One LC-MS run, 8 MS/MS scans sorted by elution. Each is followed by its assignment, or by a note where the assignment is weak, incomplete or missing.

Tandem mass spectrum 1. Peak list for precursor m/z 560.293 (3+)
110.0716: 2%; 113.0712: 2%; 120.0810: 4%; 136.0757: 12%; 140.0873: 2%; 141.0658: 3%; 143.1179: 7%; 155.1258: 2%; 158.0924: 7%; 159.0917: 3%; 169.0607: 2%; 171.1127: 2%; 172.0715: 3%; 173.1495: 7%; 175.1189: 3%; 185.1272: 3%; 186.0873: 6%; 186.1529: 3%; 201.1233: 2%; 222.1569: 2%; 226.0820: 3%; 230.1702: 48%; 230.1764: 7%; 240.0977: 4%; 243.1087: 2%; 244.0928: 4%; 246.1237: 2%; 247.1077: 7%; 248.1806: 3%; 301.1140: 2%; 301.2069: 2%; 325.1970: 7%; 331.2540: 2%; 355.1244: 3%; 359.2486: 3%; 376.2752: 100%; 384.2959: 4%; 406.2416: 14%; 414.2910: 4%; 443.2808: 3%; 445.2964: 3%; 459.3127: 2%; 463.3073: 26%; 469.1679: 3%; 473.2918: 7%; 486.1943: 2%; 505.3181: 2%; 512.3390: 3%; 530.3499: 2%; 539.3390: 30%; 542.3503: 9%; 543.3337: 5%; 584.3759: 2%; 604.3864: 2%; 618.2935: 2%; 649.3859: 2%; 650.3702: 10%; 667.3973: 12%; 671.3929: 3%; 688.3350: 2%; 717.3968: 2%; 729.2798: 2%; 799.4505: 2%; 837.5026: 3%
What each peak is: 376.28: y(1) +K(+229.16); 539.34: y(2) +Y; 667.40: y(3) +Q; 837.50: y(5) +GI; 186.09: b(2) +NA; 243.11: b(3) +G; 486.19: b(5) +NE; 729.28: b(7) +QD; 359.25: y(1)-NH3; 649.39: y(3)-H2O; 650.37: y(3)-NH3; 169.06: b(2)-NH3; 226.08: b(3)-NH3; 469.17: b(5)-NH3; 158.09: a(2); 143.12: internal LG-CO; 171.11: internal LG; 172.07: internal GN; 244.09: internal NE; 301.11: internal GNE; 136.08: imm Y; 230.17: whole tag
Match: NAGNEQDLGIQYK(+229.16) - 0.99
Elemental formula: C69[13C]4H116N19[15N]O25 | Monoisotopic mass: 1677.8525 Da | Bond coverage: 8 of 12

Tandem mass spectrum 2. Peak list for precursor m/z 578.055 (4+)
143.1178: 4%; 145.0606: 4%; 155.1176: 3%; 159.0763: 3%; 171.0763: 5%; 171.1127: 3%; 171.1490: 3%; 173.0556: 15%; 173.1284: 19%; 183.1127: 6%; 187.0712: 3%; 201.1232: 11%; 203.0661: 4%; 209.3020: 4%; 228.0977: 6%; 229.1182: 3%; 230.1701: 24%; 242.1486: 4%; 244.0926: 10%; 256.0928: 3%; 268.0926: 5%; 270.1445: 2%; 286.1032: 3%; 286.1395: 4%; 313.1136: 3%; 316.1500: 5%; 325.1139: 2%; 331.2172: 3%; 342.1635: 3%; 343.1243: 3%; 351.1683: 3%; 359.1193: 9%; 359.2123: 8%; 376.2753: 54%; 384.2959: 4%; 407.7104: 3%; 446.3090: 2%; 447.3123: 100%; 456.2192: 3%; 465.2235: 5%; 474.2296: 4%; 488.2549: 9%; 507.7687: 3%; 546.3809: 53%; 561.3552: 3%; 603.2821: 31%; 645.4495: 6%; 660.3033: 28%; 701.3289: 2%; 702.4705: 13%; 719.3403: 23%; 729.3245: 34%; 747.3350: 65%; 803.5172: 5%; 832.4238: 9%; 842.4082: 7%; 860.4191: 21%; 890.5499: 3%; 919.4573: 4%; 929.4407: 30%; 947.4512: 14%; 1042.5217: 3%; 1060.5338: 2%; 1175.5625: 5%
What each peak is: 376.28: y(1) +K(+229.16); 447.31: y(2) +A; 546.38: y(3) +V; 645.45: y(4) +V; 702.47: y(5) +G; 803.52: y(6) +T; 890.55: y(7) +S; 359.21: b(1) +(+229.16)-E; 488.25: b(2) +E; 603.28: b(3) +D; 660.30: b(4) +G; 747.34: b(5) +S; 860.42: b(6) +L; 947.45: b(7) +S; 1060.53: b(8) +L; 1175.56: b(9) +D; 729.32: b(5)-H2O; 842.41: b(6)-H2O; 929.44: b(7)-H2O; 1042.52: b(8)-H2O; 331.22: a(1); 719.34: a(5); 832.42: a(6); 919.46: a(7); 143.12: internal VA-CO; 145.06: internal GS; 159.08: internal TG; 171.11: internal VA; 173.06: internal DG; 173.13: internal SL-CO; 183.11: internal SL-H2O; 187.07: internal AD; 201.12: internal SL; 203.07: internal DS; 229.12: internal LD; 244.09: internal DGA; 286.14: internal LDG; 316.15: internal SLD; 359.12: internal DGAD; 230.17: whole tag
Match: (+229.16)-EEDGSLSLDGADSTGVVAK(+229.16) with an M+1 precursor - 0.99
Elemental formula: C91[13C]8H164N22[15N]2O38 | Monoisotopic mass: 2307.1847 Da | Bond coverage: 16 of 18

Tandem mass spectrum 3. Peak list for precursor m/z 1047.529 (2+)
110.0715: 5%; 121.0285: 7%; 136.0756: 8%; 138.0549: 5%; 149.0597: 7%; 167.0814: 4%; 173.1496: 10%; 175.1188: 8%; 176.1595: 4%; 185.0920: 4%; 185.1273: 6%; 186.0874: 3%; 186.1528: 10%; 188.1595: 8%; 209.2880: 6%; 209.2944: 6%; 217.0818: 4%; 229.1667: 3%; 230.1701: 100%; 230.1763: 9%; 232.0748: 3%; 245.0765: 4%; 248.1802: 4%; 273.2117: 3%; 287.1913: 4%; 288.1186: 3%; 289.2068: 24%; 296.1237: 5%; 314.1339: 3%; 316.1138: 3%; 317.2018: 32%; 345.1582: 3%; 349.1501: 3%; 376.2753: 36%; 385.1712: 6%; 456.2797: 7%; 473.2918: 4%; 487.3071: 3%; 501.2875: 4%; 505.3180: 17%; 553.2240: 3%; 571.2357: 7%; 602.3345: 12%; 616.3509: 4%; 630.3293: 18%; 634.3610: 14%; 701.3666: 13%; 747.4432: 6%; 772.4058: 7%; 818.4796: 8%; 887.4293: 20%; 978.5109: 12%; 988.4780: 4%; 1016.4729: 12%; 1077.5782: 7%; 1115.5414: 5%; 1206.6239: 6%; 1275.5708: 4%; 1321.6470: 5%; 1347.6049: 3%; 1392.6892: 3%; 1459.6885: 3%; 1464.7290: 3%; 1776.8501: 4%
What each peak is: 376.28: y(1) +K(+229.16); 505.32: y(2) +E; 634.36: y(3) +E; 747.44: y(4) +L; 818.48: y(5) +A; 978.51: y(6) +C(+57.02); 1077.58: y(7) +V; 1206.62: y(8) +E; 1321.65: y(9) +D; 1392.69: y(10) +A; 1776.85: y(14); 317.20: b(1) +(+229.16)-S; 501.29: b(3) +PS; 630.33: b(4) +E; 701.37: b(5) +A; 772.41: b(6) +A; 887.43: b(7) +D; 1016.47: b(8) +E; 1115.54: b(9) +V; 1275.57: b(10) +C(+57.02); 1459.69: b(12) +AL; 487.31: y(2)-H2O; 616.35: y(3)-H2O; 289.21: a(1); 473.29: a(3); 602.33: a(4); 988.48: a(8); 167.08: internal PS-H2O; 185.09: internal PS; 185.13: internal AL; 217.08: internal SE; 232.07: internal C(+57.02)A; 245.08: internal DE; 288.12: internal SEA; 296.12: internal PSE-H2O; 314.13: internal PSE; 316.11: internal ADE; 345.16: internal C(+57.02)AL; 385.17: internal PSEA; 571.24: internal PSEAAD; 230.17: whole tag
Match: (+229.16)-SPSEAADEVC(+57.02)ALEEK(+229.16) with an M+1 precursor - 0.99
Elemental formula: C82[13C]8H147N19[15N]2O33S | Monoisotopic mass: 2092.0400 Da | Bond coverage: 13 of 14

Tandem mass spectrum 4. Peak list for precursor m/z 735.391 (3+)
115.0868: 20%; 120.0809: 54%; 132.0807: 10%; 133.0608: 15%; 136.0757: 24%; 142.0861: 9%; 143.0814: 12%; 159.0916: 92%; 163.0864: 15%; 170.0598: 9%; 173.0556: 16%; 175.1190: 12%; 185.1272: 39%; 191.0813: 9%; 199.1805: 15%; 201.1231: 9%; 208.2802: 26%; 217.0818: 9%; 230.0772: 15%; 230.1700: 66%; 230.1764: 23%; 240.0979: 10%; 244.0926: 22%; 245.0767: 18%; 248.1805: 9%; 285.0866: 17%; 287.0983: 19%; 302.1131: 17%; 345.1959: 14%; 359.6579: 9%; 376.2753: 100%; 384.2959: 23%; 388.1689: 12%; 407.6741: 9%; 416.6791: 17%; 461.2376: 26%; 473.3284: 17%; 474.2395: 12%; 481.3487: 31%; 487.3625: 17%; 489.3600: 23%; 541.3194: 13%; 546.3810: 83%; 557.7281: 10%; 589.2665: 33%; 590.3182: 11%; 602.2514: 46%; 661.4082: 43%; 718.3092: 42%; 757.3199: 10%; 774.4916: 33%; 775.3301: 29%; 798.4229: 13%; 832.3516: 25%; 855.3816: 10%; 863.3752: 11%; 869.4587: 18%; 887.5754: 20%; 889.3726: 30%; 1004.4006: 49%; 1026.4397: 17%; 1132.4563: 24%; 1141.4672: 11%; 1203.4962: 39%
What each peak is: 376.28: y(1) +K(+229.16); 489.36: y(2) +I; 546.38: y(3) +G; 661.41: y(4) +D; 774.49: y(5) +L; 887.58: y(6) +I; 474.24: b(2) +(+229.16)-ED; 589.27: b(3) +D; 718.31: b(4) +E; 775.33: b(5) +G; 832.35: b(6) +G; 889.37: b(7) +G; 1004.40: b(8) +D; 1132.46: b(9) +Q; 1203.50: b(10) +A; 757.32: b(5)-H2O; 230.08: internal GGD; 244.09: internal EGG; 287.10: internal GGGD; 230.17: whole tag
Match: (+229.16)-EDDEGGGDQAIILDGIK(+229.16) with an M+1 precursor - 0.99
Elemental formula: C88[13C]8H157N21[15N]2O35 | Monoisotopic mass: 2202.1422 Da | Bond coverage: 15 of 16

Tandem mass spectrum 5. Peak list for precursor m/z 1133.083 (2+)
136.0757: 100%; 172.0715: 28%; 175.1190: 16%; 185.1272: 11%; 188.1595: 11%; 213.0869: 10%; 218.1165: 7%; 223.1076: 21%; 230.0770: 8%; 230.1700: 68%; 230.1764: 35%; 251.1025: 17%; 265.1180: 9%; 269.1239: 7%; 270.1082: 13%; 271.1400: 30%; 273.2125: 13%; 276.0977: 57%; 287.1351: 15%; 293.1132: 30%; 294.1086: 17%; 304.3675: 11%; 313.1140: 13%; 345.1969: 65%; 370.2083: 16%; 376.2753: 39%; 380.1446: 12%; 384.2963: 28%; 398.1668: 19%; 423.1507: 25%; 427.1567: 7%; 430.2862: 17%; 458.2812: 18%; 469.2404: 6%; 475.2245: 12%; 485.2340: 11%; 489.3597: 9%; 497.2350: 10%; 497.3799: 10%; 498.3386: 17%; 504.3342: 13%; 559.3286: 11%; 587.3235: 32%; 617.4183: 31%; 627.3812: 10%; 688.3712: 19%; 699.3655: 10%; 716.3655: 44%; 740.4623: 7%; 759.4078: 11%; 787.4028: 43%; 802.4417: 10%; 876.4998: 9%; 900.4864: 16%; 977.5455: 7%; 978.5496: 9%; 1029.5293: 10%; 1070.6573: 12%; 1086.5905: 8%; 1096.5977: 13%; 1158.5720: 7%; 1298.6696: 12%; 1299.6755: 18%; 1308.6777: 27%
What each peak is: 376.28: y(1) +K(+229.16); 504.33: y(2) +Q; 617.42: y(3) +L; 876.50: y(6) +SGD; 977.55: y(7) +T; 345.20: b(1) +(+229.16)-D; 458.28: b(2) +I; 587.32: b(3) +E; 716.37: b(4) +E; 787.40: b(5) +A; 900.49: b(6) +I; 1029.53: b(7) +E; 1158.57: b(8) +E; 430.29: a(2); 559.33: a(3); 688.37: a(4); 759.41: a(5); 230.17: whole tag; 978.55: y(7) isotope
Match: (+229.16)-DIEEAIEEETSGDLQK(+229.16) with an M+1 precursor - 0.99
Elemental formula: C90[13C]8H160N20[15N]2O38 | Monoisotopic mass: 2263.1473 Da | Bond coverage: 13 of 15

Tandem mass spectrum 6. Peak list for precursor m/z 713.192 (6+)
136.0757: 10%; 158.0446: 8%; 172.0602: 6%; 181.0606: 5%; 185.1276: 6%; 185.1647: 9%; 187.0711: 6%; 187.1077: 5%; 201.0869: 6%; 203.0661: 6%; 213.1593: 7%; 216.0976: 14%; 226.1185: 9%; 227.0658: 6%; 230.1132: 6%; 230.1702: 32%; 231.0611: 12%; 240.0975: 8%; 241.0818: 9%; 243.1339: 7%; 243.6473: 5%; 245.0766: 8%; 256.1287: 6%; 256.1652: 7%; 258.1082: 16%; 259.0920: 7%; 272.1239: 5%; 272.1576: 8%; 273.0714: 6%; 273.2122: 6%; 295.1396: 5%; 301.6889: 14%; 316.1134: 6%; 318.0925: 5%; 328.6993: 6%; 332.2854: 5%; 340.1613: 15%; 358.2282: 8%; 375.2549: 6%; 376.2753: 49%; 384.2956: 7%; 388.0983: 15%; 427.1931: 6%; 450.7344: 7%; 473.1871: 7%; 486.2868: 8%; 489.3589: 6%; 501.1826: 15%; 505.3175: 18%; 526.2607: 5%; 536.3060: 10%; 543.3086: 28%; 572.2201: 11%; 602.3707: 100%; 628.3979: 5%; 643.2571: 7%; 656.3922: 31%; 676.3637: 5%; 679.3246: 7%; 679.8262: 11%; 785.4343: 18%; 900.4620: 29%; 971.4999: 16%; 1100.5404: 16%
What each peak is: 376.28: y(1) +K(+229.16); 505.32: y(2) +E; 602.37: y(3) +P; 301.69: y(3) 2+; 358.23: b(1) +(+229.16)-Q; 486.29: b(2) +Q; 543.31: b(3) +G; 656.39: b(4) +L; 785.43: b(5) +E; 900.46: b(6) +D; 971.50: b(7) +A; 1100.54: b(8) +E; 628.40: a(4); 187.07: internal DA; 187.11: internal SV; 201.09: internal AE; 203.07: internal SD; 216.10: internal SQ; 226.12: internal PQ; 227.07: internal ED-H2O; 230.11: internal QT; 231.06: internal DD; 240.10: internal EQ-H2O; 243.13: internal LE; 245.08: internal ED; 258.11: internal EQ; 316.11: internal EDA; 318.09: internal SDD; 230.17: whole tag
Match: (+229.16)-QQGLEDAEQELLSDDASSVSQIQSQTQSPQN(+0.98)VPEK(+229.16) with an M+1 precursor - 0.30; else (+229.16)-QQGLEDAEQELLSDDASSVSQIQSQTQSPQNVPEK(+229.16) with an M+2 precursor - 0.15; else (+229.16)-QQGLEDAEQELLSDDASSVSQIQSQTQ(+0.98)SPQNVPEK(+229.16) with an M+1 precursor - 0.10; else (+229.16)-QQGLEDAEQELLSDDASSVSQIQSQ(+0.98)TQSPQNVPEK(+229.16) with an M+1 precursor - 0.10; else another sequence or form - 0.35

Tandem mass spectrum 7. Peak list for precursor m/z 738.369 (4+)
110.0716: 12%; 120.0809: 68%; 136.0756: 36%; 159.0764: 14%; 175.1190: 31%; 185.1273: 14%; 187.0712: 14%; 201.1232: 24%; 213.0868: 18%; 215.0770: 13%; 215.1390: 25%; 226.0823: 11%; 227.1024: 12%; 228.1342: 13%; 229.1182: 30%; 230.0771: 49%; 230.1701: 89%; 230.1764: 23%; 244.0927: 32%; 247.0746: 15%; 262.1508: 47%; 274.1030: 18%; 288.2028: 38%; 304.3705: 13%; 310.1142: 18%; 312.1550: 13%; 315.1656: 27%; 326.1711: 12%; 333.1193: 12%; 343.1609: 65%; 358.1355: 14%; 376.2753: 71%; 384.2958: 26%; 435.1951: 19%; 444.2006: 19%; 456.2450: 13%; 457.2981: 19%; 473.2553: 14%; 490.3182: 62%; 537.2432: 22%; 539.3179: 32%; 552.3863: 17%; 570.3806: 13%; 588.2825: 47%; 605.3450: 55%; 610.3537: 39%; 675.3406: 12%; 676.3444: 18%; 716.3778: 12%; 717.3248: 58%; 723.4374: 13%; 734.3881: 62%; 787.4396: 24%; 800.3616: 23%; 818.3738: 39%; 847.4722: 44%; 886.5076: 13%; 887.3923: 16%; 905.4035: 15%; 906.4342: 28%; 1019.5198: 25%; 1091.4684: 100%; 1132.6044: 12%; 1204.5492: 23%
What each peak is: 376.28: y(1) +K(+229.16); 490.32: y(2) +N; 605.35: y(3) +D; 734.39: y(4) +E; 847.47: y(5) +I; 473.26: b(2) +(+229.16)-NE; 588.28: b(3) +D; 717.32: b(4) +E; 818.37: b(5) +T; 905.40: b(6) +S; 1091.47: b(8) +AD; 1204.55: b(9) +L; 716.38: y(4)-H2O; 800.36: b(5)-H2O; 887.39: b(6)-H2O; 274.10: internal SAD; 343.16: internal ENV; 358.14: internal NEN; 456.25: internal ENVI; 230.17: whole tag
Match: (+229.16)-NEDETSADLVETINENVIEDNK(+229.16) with an M+1 precursor - 0.50; else (+229.16)-NEDETSADLVETIN(+0.98)ENVIEDNK(+229.16) - 0.25; else (+229.16)-NEDETSADLVETINEN(+0.98)VIEDNK(+229.16) - 0.20

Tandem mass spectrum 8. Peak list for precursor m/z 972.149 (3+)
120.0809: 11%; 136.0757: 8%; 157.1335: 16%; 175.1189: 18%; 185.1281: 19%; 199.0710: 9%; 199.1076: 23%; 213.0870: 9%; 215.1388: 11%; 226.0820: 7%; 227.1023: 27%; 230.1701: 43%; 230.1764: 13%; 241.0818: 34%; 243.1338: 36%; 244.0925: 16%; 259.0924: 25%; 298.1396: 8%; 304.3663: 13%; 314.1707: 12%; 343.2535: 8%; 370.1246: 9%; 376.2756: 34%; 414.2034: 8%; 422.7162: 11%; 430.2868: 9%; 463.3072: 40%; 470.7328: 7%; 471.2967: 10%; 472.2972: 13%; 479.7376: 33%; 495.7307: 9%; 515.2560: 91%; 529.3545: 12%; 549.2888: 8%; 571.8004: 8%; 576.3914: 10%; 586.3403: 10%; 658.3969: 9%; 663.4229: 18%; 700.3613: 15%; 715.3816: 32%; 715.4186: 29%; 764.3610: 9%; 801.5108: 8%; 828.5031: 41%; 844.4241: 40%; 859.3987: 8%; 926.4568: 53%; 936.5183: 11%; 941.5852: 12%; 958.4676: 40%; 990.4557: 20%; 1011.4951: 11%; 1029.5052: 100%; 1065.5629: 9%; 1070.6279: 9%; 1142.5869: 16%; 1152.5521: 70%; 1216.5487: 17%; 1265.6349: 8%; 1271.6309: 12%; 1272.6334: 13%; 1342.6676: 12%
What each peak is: 175.12: y(1) +R; 764.36: y(6); 990.46: y(8) +PE; 495.73: y(8) 2+; 1216.55: y(10) +PE; 343.25: b(1) +(+229.16)-I; 472.30: b(2) +E; 586.34: b(3) +N; 715.38: b(4) +E; 844.42: b(5) +E; 958.47: b(6) +N; 1029.51: b(7) +A; 1142.59: b(8) +I; 1271.63: b(9) +E; 1342.67: b(10) +A; 700.36: y(6)-CH4SO; 926.46: y(8)-CH4SO; 1152.55: y(10)-CH4SO; 1265.63: y(11)-CH4SO; 1011.50: b(7)-H2O; 298.14: internal PEA; 314.17: internal AIE; 230.17: whole tag; 1272.63: b(9) isotope
Match: (+229.16)-IENEENAIEAIELPEPEAM(+15.99)ELER with an M+1 precursor - 0.99
Elemental formula: C121[13C]4H202N29[15N]O47S | Monoisotopic mass: 2912.4164 Da | Bond coverage: 14 of 22

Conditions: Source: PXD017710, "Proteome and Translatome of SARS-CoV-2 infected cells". Taxonomy: Homo sapiens. Experimental condition: run type: fraction series; material: cells; fraction: 1. Proteins were digested with trypsin. Which instrument and fragmentation? Q Exactive HF and HCD.